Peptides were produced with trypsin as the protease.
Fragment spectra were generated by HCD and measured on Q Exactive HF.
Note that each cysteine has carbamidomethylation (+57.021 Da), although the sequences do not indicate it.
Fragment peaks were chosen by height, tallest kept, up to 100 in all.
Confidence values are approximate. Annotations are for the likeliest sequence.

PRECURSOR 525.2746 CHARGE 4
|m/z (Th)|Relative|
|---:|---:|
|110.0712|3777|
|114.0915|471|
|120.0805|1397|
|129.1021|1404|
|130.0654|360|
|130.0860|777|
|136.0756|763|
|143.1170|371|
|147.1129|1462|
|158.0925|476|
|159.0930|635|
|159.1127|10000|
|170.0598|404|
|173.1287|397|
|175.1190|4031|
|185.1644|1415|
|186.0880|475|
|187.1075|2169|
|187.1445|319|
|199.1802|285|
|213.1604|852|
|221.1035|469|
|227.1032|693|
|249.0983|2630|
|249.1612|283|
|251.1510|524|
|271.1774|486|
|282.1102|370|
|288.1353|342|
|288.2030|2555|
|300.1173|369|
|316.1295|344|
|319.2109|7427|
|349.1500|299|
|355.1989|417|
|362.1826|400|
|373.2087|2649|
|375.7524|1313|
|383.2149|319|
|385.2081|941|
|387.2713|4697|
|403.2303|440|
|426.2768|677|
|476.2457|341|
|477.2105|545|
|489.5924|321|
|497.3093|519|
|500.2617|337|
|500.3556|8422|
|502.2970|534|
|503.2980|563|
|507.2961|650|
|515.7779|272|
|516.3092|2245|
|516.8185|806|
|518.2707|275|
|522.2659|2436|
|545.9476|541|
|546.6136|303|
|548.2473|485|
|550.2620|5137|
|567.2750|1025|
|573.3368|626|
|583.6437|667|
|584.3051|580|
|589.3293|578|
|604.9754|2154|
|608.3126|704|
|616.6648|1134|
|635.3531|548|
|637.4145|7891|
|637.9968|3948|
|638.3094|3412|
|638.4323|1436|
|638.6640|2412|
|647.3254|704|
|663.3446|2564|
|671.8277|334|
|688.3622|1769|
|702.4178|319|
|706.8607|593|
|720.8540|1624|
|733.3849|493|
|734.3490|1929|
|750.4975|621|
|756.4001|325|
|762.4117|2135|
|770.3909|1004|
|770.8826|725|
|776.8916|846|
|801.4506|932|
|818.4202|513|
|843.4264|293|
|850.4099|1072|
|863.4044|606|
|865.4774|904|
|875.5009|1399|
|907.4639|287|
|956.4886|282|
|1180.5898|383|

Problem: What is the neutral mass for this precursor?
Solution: The expression (m/z − 1.00728) × 4 evaluates to 2097.069 Da.

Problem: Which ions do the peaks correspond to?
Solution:
159.11 a2
638.00 y17+++
110.07 immonium H
373.21 y3
187.11 b2
604.98 y16+++
147.11 y1
129.10 y1-H2O
120.08 immonium F
850.41 y15++
567.28 y15+++
770.39 b7
776.89 y14++
130.09 y1-NH3
608.31 y11++
818.42 y15-CH4SO++
733.38 y6
355.20 y3-H2O
956.49 y17++
518.27 y14+++

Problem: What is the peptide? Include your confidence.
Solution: SVVLM(ox)SHLGRPDGNFVPEK
Match confidence: 0.99

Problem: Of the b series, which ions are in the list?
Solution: b2 and b7.

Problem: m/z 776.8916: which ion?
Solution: The ion y14++ accounts for m/z 776.8916: the last 14 residues (SHLGRPDGNFVPEK), charge 2+.

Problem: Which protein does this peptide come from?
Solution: Phosphoglycerate kinase (pgk1, A0A2U9B7V9), residues 57 to 75; the same sequence is also encoded elsewhere (other genes: 1).

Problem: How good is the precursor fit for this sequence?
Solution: Expected m/z 525.2742; deviation +0.8 ppm.